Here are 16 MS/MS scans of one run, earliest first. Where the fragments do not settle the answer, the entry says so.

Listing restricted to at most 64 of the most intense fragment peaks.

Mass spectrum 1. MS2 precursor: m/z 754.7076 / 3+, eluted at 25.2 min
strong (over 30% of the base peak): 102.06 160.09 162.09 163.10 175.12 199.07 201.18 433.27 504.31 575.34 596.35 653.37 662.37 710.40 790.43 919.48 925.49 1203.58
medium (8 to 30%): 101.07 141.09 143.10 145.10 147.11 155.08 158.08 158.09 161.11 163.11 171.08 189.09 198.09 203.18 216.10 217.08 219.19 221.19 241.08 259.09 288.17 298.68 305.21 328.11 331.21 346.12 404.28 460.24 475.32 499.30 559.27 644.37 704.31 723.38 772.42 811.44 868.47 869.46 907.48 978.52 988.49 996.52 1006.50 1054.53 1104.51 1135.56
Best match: (+304.21)-QAASQESEEAGGTGGPPAGVR selected as M+2 (99%)
Backbone bonds with an ion: 18 of 20 | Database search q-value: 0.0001 | Organism: Homo sapiens
Interpreted peaks:
101.07 → immonium Q
102.06 → immonium E
155.08 → int(GP)
158.09 → y1-NH3
175.12 → y1
189.09 → int(ES-CO)
198.09 → int(SQ-H2O)
199.07 → int(ES-H2O)
216.10 → int(SQ)
217.08 → int(ES)
241.08 → int(EE-H2O)
259.09 → int(EE)
298.68 → y6(2+)
328.11 → int(ESE-H2O)
331.21 → y3
346.12 → int(ESE)
433.27 → b1
499.30 → y5
504.31 → b2
575.34 → b3
596.35 → y6
644.37 → b4-H2O
653.37 → y7
662.37 → b4
710.40 → y8
772.42 → b5-H2O
790.43 → b5
811.44 → y9
868.47 → y10
907.48 → y11-H2O
919.48 → b6
925.49 → y11
978.52 → y12-H2O
988.49 → b7-H2O
996.52 → y12
1006.50 → b7
1135.56 → b8

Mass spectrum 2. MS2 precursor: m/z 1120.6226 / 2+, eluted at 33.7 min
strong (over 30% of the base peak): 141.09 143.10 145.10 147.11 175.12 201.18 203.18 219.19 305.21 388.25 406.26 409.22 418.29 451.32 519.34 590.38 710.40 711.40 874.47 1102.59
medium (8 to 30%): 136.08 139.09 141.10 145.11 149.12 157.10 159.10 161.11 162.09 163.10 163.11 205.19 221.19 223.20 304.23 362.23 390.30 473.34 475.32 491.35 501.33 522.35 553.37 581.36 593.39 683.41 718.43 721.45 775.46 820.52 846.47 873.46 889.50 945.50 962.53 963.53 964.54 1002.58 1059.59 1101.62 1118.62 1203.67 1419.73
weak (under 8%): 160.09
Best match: (+304.21)-TIAQGNLSNTDVQAAK(+304.21) selected as M+1 (98%)
Backbone bonds with an ion: 13 of 15 | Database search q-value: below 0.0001 | Organism: Homo sapiens
Interpreted peaks:
305.21 → cleaved tag
406.26 → b1
451.32 → y1
491.35 → a2
501.33 → b2-H2O
519.34 → b2
522.35 → y2
590.38 → b3
593.39 → y3
718.43 → b4
721.45 → y4
775.46 → b5
820.52 → y5
889.50 → b6
1002.58 → b7
1203.67 → b9
1419.73 → b11

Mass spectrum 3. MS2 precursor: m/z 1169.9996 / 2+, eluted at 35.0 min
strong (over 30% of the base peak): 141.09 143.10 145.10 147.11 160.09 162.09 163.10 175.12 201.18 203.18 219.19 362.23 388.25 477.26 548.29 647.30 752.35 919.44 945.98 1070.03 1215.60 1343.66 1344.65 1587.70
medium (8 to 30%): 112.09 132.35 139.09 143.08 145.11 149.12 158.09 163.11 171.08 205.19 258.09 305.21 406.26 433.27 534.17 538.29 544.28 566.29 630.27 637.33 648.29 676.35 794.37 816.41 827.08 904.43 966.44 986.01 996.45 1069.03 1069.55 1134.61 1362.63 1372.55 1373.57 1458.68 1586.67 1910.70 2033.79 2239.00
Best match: (+304.21)-TC(+57.02)ADVDEC(+57.02)STTFPC(+57.02)SQR selected as M+1 (99%)
Backbone bonds with an ion: 9 of 16 | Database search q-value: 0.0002 | Organism: Homo sapiens
Interpreted peaks:
112.09 → immonium R-NH3
158.09 → y1-NH3
175.12 → y1
305.21 → cleaved tag
406.26 → b1
538.29 → a2
566.29 → b2
630.27 → y5-NH3
637.33 → b3
647.30 → y5
752.35 → b4
794.37 → y6
966.44 → b6
996.45 → y8
1372.55 → y11
1586.67 → y13

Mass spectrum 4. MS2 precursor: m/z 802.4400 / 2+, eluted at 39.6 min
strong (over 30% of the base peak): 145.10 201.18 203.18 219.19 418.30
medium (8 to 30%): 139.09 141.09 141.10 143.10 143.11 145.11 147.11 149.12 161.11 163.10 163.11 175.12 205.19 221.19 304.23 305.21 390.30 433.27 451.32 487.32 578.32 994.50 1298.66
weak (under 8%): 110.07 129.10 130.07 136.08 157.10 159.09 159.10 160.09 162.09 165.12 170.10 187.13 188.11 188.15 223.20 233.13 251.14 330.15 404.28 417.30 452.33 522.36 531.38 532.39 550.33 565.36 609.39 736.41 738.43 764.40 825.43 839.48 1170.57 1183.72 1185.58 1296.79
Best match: (+304.21)-LC(+57.02)WTESAK(+304.21) selected as M+1 (99%)
Backbone bonds with an ion: 7 of 7 | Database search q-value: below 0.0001 | Organism: Homo sapiens
Interpreted peaks:
159.09 → immonium W
305.21 → cleaved tag
390.30 → a1
418.30 → b1
451.32 → y1
522.36 → y2
550.33 → a2
578.32 → b2
609.39 → y3
736.41 → a3
738.43 → y4
764.40 → b3
839.48 → y5
994.50 → b5
1185.58 → y7

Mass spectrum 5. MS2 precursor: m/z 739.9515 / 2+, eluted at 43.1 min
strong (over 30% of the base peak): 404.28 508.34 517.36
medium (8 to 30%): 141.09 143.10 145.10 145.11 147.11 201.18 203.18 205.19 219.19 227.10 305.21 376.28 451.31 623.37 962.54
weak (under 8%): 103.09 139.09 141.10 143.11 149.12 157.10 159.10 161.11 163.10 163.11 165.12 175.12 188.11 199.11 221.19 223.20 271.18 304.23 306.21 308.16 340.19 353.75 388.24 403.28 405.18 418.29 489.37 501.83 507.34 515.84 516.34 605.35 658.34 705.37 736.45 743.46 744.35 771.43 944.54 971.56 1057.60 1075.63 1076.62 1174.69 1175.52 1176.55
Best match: (+304.21)-VIPELN(+0.98)GK(+304.21) (99%)
Mass error: -5.5 ppm | Backbone bonds with an ion: 6 of 7 | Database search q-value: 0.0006 | Organism: Homo sapiens
Interpreted peaks:
199.11 → int(PE-CO)
227.10 → int(PE)
305.21 → cleaved tag
340.19 → int(IPE)
376.28 → a1
404.28 → b1
451.31 → y1
489.37 → a2
508.34 → y2
517.36 → b2
623.37 → y3
736.45 → y4
743.46 → b4
944.54 → y6-H2O
962.54 → y6
971.56 → b6
1057.60 → y7-H2O
1075.63 → y7

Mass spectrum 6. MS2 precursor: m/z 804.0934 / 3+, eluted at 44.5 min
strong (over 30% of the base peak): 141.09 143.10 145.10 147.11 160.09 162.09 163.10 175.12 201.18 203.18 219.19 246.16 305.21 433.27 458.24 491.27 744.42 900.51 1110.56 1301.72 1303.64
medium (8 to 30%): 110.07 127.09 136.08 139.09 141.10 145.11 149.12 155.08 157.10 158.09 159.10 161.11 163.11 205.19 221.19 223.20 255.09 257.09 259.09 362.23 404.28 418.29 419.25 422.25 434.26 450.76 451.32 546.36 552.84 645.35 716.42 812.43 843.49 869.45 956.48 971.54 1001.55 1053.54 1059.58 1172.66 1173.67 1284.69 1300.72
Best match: (+304.21)-GEPGVVGAVGTAGPSGPSGLPGER selected as M+1 (99%)
Backbone bonds with an ion: 14 of 23 | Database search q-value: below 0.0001 | Organism: Homo sapiens
Interpreted peaks:
158.09 → y1-NH3
175.12 → y1
362.23 → b1
458.24 → y4
491.27 → b2
645.35 → b4
716.42 → a5
744.42 → b5
812.43 → y8
843.49 → b6
869.45 → y9
900.51 → b7
956.48 → y10
971.54 → b8
1053.54 → y11
1110.56 → y12

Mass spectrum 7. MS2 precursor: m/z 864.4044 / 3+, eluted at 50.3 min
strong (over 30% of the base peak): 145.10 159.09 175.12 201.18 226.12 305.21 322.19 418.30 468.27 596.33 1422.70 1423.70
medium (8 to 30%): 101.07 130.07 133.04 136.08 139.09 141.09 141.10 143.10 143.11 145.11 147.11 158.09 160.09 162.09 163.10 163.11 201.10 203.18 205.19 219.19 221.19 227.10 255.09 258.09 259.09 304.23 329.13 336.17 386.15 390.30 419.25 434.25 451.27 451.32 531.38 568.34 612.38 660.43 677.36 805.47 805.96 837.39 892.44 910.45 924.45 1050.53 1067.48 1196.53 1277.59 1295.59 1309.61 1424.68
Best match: (+304.21)-YQPC(+57.02)AWGQPQC(+57.02)PQSIM(+15.99)YR selected as M+1 (45%); or (+304.21)-YQPC(+57.02)AWGQPQC(+57.02)P(+15.99)QSIMYR selected as M+1 (15%)
Too few site-determining ions to place the modification firmly.
Interpreted peaks, assuming the first:
101.07 → immonium Q
133.04 → immonium C(cam)
136.08 → immonium Y
158.09 → y1-NH3
159.09 → immonium W
175.12 → y1
305.21 → cleaved tag
329.13 → int(PC(+57.02)A)
386.15 → int(QPC(+57.02))
468.27 → b1
568.34 → a2
596.33 → b2
892.44 → y7-H2O
910.45 → y7
924.45 → b5
1277.59 → b8-H2O
1295.59 → b8

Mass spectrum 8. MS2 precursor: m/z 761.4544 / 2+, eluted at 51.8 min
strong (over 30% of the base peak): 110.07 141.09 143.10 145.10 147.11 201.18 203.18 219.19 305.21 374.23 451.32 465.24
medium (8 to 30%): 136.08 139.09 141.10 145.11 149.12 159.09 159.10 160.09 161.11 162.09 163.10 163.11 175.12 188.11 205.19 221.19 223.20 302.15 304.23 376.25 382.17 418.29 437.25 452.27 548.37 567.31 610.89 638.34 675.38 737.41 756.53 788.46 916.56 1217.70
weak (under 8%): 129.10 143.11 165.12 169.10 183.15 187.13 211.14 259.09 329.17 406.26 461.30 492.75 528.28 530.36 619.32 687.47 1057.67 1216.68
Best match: (+304.21)-FDAVIGYK(+304.21) selected as M+1 (40%)
Interpreted peaks:
136.08 → immonium Y
451.32 → y1
567.31 → b2
638.34 → b3
737.41 → b4

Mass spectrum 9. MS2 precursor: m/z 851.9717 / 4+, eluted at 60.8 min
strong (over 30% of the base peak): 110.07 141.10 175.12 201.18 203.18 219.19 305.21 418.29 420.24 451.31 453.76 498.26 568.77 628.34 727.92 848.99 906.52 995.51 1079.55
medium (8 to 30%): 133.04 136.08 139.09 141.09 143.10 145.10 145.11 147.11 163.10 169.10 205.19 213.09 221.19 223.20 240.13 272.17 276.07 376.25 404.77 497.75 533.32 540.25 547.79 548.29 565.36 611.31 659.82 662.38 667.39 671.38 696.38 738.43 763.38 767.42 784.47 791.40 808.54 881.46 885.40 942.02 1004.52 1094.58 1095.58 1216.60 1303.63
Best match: (+304.21)-AK(+304.21)PYEGSILEADC(+57.02)DILIPAASEK(+304.21) selected as M+2 (99%)
Backbone bonds with an ion: 12 of 22 | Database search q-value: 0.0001 | Organism: Homo sapiens
Interpreted peaks:
133.04 → immonium C(cam)
136.08 → immonium Y
240.13 → int(PAA)
376.25 → b1
404.77 → b2(2+)
451.31 → y1
453.76 → y6(2+)
662.38 → b7-H2O(2+)
667.39 → y3
671.38 → b7(2+)
727.92 → b8(2+)
738.43 → y4
784.47 → b9(2+)
808.54 → b2
848.99 → b10(2+)
906.52 → y6
942.02 → b12(2+)
1079.55 → b14(2+)
1094.58 → y18-H2O(2+)

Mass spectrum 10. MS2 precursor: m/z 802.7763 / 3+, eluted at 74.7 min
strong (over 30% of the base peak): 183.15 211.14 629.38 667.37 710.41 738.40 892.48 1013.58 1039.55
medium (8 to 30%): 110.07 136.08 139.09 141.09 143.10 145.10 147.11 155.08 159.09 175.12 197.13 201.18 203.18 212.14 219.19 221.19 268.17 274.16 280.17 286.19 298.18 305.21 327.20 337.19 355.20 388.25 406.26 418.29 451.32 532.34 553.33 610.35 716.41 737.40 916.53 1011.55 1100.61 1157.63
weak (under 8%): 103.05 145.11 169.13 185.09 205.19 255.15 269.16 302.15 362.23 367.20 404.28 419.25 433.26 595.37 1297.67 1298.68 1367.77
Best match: (+304.21)-TFGGAPGFPLGSPLSSPVFPR(+14.02) (70%)
Interpreted peaks:
155.08 → int(PG)
169.13 → int(PV-CO)
183.15 → int(PL-CO)
185.09 → int(SP)
197.13 → int(PV)
211.14 → int(PL)
268.17 → int(PLG)
269.16 → y2-NH3
280.17 → int(SPL-H2O)
286.19 → y2
298.18 → int(SPL)
302.15 → int(PGF)
355.20 → int(PLGS)
406.26 → b1
433.26 → y3
553.33 → b2
610.35 → b3
629.38 → y5
667.37 → b4
710.41 → a5
716.41 → y6
738.40 → b5
892.48 → b7
916.53 → y8
1011.55 → a8
1013.58 → y9
1039.55 → b8
1100.61 → y10
1157.63 → y11
1367.77 → y13

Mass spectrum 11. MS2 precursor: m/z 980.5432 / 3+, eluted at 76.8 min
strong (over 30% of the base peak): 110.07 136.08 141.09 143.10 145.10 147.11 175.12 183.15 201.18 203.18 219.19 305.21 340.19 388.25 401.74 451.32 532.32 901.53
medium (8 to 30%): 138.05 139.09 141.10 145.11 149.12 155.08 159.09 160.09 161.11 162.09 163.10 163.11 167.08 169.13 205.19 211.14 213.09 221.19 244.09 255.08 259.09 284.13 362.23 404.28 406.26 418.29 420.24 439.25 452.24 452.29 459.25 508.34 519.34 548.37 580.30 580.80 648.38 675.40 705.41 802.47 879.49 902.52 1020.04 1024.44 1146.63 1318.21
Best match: (+304.21)-TLEGPVPLEVIVIDQN(+0.98)DNRPIFR (55%); or (+304.21)-TLEGPVPLEVIVIDQNDNRPIFR selected as M+1 (20%); or (+304.21)-TLEGPVPLEVIVIDQ(+0.98)NDNRPIFR (15%)
Organism: Homo sapiens
Interpreted peaks, assuming the first:
175.12 → y1
284.13 → int(EGP)
340.19 → int(PLE)
401.74 → y6(2+)
406.26 → b1
439.25 → int(VPLE)
459.25 → y7(2+)
519.34 → b2
532.32 → y4
580.80 → y9(2+)
648.38 → b3
705.41 → b4
802.47 → b5
901.53 → b6
1020.04 → y17(2+)
1146.63 → y20(2+)

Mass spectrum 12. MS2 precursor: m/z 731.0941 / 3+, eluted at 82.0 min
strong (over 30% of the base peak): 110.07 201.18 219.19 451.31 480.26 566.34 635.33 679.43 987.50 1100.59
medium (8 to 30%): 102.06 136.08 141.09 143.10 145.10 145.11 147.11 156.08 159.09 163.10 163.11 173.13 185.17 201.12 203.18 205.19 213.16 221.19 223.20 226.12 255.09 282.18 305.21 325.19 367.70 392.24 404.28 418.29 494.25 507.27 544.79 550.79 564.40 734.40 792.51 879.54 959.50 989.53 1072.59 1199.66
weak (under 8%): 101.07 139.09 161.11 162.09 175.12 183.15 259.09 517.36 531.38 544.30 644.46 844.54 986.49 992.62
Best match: (+304.21)-SDQVN(-17.03)GVLVLSLLDK(+304.21) (70%)
Interpreted peaks:
101.07 → immonium Q
173.13 → int(LS-CO)
185.17 → int(VL-CO)
201.12 → int(LS)
213.16 → int(VL)
305.21 → cleaved tag
392.24 → b1
451.31 → y1
507.27 → b2
566.34 → y2
635.33 → b3
679.43 → y3
734.40 → b4
792.51 → y4
879.54 → y5
959.50 → a7
987.50 → b7
992.62 → y6
1072.59 → a8
1100.59 → b8
1199.66 → b9

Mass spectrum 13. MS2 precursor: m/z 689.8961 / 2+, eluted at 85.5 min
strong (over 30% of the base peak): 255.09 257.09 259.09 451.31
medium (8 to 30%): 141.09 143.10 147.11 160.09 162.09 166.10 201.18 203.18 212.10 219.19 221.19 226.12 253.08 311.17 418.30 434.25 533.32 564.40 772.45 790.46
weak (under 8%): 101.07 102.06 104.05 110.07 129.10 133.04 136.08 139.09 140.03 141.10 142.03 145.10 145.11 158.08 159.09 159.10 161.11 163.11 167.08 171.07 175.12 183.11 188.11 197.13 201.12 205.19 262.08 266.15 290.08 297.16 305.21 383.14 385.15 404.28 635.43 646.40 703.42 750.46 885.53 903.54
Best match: (+304.21)-EVLGSLPNVF (70%)
Interpreted peaks:
102.06 → immonium E
305.21 → cleaved tag
434.25 → b1
533.32 → b2
646.40 → b3
703.42 → b4
772.45 → b5-H2O
790.46 → b5
885.53 → b6-H2O
903.54 → b6

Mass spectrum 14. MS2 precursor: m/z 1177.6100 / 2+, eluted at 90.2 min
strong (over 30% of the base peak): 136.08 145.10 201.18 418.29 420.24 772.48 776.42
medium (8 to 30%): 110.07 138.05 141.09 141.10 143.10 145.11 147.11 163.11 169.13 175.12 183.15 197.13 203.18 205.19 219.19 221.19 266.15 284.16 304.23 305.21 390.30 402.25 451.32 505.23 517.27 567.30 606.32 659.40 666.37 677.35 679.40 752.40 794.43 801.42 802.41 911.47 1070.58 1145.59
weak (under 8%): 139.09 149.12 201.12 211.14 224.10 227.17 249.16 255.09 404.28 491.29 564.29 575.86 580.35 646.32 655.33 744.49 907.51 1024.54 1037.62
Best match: (+304.21)-DFVMNLVNSLDIGNDNIR selected as M+1 (90%)
Backbone bonds with an ion: 9 of 17 | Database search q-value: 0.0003 | Organism: Homo sapiens
Interpreted peaks:
175.12 → y1
402.25 → y3
420.24 → b1
517.27 → y4
567.30 → b2
666.37 → b3
801.42 → y7
911.47 → b5
1024.54 → b6

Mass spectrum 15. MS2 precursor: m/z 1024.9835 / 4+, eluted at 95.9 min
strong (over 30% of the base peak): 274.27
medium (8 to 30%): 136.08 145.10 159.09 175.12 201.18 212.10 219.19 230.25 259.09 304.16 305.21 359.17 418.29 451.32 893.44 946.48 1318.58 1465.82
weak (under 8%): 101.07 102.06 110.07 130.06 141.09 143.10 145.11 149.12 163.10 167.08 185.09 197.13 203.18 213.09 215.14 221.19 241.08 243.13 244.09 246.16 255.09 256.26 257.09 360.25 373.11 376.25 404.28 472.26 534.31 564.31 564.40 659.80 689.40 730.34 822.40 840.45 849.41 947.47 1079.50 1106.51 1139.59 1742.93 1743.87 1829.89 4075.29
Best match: (+304.21)-TQC(+57.02)QAWEELEDQLPNFLEELPDC(+57.02)PC(+57.02)TLTQAR selected as M+1 (85%)
Backbone bonds with an ion: 11 of 30 | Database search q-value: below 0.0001 | Organism: Homo sapiens
Interpreted peaks:
101.07 → immonium Q
102.06 → immonium E
159.09 → immonium W
175.12 → y1
246.16 → y2
534.31 → b2
659.80 → y11(2+)
689.40 → y6
822.40 → b4
849.41 → y7
893.44 → b5
946.48 → y8
1079.50 → b6
1106.51 → y9
1318.58 → y11

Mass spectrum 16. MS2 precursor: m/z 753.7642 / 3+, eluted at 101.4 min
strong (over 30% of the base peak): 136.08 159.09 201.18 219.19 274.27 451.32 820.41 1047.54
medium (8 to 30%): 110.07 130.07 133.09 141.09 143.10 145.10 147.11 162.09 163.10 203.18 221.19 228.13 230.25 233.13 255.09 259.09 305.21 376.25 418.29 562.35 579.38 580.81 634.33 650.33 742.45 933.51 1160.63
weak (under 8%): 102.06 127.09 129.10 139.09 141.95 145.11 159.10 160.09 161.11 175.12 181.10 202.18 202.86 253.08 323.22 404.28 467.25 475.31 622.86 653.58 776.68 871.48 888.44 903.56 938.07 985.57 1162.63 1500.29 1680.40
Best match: (+304.21)-AEEWLNLLLEYQK(+304.21) selected as M+2 (99%)
Backbone bonds with an ion: 10 of 12 | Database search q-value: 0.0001 | Organism: Homo sapiens
Interpreted peaks:
102.06 → immonium E
136.08 → immonium Y
159.09 → immonium W
376.25 → b1
451.32 → y1
562.35 → y2-NH3
579.38 → y2
634.33 → b3
742.45 → y3
820.41 → b4
871.48 → y4
933.51 → b5
1047.54 → b6
1160.63 → b7

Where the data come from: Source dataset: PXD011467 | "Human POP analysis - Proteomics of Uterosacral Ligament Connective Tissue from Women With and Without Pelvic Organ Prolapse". The specimen is from Homo sapiens. Recorded for this sample: material: uterosacral ligament connective tissue. Proteolysis: trypsin. The measurements were made on Q Exactive.